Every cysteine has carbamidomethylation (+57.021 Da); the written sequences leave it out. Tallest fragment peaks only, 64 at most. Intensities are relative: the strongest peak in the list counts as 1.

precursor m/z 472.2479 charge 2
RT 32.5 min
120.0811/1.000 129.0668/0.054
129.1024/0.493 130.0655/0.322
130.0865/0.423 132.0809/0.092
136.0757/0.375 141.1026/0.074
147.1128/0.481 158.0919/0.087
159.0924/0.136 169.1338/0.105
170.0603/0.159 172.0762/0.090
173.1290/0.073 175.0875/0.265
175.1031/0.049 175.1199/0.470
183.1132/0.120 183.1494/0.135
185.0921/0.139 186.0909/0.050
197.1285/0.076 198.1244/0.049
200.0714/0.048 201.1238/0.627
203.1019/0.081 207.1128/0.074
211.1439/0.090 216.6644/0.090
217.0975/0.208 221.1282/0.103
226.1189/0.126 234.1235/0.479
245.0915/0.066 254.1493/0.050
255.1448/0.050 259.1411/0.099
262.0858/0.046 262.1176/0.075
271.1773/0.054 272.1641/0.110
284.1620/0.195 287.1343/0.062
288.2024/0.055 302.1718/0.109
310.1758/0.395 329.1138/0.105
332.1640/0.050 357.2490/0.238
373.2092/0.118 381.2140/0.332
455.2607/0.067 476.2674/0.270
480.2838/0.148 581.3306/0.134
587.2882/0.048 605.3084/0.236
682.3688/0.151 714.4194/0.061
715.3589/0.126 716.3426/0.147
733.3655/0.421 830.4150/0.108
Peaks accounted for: F immonium (120.0811) | y1-H2O (129.1024) | y1 (147.1128) | a2 (234.1235) | y1-NH3 (130.0865) | y2 (310.1758) | Y immonium (136.0757) | y3 (381.2140) | int(TTV-H2O) (284.1620) | y6 (682.3688) | y4 (480.2838) | y5 (581.3306) | int(TTVA) (373.2092) | int(TTV) (302.1718) | b2 (262.1176) | b2-NH3 (245.0915)
Proposed peptide: NFTTVAYK, 99%
Mods: none; Molecular formula: C44H66N10O13; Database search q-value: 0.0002; Protein's organism: Proteus mirabilis; Precursor neutral mass: 942.481 Da; Residues the ladder does not order: N1-F2
Probable co-eluting peptide: LPQEGMIR/2 at m/z 472.26, with y1 (175.1199) | b2 (211.1439) | y2 (288.2024) | y4 (476.2674) | y5 (605.3084) | y6 (733.3655) | y7 (830.4150)

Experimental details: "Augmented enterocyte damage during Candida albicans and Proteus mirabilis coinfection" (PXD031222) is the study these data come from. The study covers Candida albicans and Proteus mirabilis HI4320. The sample: strain: HI4320; medium: KBM cell culture medium; treatment: none (unconditioned medium); time: 5 h. The proteins had been digested by trypsin. MS used: Q Exactive HF.